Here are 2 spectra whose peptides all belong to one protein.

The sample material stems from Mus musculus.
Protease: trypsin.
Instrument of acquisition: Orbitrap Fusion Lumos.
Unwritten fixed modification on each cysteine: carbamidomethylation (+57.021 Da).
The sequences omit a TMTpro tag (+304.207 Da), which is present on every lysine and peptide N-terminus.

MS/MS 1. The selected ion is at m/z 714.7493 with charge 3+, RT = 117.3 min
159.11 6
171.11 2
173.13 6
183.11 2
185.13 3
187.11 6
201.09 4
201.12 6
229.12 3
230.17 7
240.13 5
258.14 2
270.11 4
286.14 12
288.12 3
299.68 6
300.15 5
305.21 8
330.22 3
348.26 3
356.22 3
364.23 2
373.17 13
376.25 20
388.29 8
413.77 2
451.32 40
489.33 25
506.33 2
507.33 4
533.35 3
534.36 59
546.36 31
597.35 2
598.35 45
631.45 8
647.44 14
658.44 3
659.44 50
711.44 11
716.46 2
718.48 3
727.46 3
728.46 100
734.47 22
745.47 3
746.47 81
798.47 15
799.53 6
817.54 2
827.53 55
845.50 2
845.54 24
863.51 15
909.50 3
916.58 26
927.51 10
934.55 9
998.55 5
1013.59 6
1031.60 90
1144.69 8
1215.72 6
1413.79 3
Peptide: AIGLSVADLAESIM[Oxidation]K
Estimated probability: 99%
Could also be: none found
Peaks accounted for: y1 = 451.32, y2 = 598.35, y2 2+ = 299.68, y3 = 711.44, y3 2+ = 356.22, y4 = 798.47, y5 = 927.51, y6 = 998.55, b1 = 376.25, b2 = 489.33, b3 = 546.36, b4 = 659.44, b5 = 746.47, b6 = 845.54, b7 = 916.58, b8 = 1031.60, b9 = 1144.69, b10 = 1215.72, y2-CH4SO = 534.36, y3-CH4SO = 647.44, y4-CH4SO = 734.47, y5-CH4SO = 863.51, y5-H2O = 909.50, y6-CH4SO = 934.55, b5-H2O = 728.46, b6-H2O = 827.53, b8-H2O = 1013.59, b12-H2O = 1413.79, a1 = 348.26, a4 = 631.45, a5 = 718.48, a6 = 817.54, internal SV-CO = 159.11, internal IG = 171.11, internal LS-CO = 173.13, internal LS-H2O = 183.11, internal LA = 185.13, internal SV = 187.11, internal AE = 201.09, internal LS = 201.12, internal DL = 229.12, internal GLS-H2O = 240.13, internal GLS = 258.14, internal AES-H2O = 270.11, internal VAD = 286.14, internal AES = 288.12, internal ADL = 300.15, internal SVAD = 373.17, intact tag = 305.21

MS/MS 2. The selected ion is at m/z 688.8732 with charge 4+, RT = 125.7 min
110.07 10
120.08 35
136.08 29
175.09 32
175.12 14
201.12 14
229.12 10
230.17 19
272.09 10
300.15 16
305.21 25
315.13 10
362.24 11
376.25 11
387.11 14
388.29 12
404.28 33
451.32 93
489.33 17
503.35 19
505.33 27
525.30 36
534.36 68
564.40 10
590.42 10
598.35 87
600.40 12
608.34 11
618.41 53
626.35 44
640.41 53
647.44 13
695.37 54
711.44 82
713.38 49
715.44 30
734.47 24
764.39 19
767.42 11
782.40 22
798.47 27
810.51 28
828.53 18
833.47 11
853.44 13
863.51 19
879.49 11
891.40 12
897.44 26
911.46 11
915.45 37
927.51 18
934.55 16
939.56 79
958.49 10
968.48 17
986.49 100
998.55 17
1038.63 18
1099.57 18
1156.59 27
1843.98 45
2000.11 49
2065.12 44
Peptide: GYTSW[Oxidation]AIGLSVADLAESIM[Oxidation]K
Estimated probability: 90%
Could also be: none found
Peaks accounted for: y1 = 451.32, y2 = 598.35, y3 = 711.44, y4 = 798.47, y5 = 927.51, y6 = 998.55, b1 = 362.24, b2 = 525.30, b3 = 626.35, b4 = 713.38, b5 = 915.45, b6 = 986.49, b7 = 1099.57, b8 = 1156.59, y2-CH4SO = 534.36, y3-CH4SO = 647.44, y4-CH4SO = 734.47, y5-CH4SO = 863.51, y6-CH4SO = 934.55, b3-H2O = 608.34, b4-H2O = 695.37, b5-H2O = 897.44, b6-H2O = 968.48, a6 = 958.49, internal LS = 201.12, internal DL = 229.12, internal ADL = 300.15, immonium Y = 136.08, intact tag = 305.21

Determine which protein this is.
L-lactate dehydrogenase A chain (Ldha, P06151).

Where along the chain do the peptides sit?
GYTSWAIGLSVADLAESIMK (246-265), AIGLSVADLAESIMK (251-265).

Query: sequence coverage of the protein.
20 out of 332 residues (6%).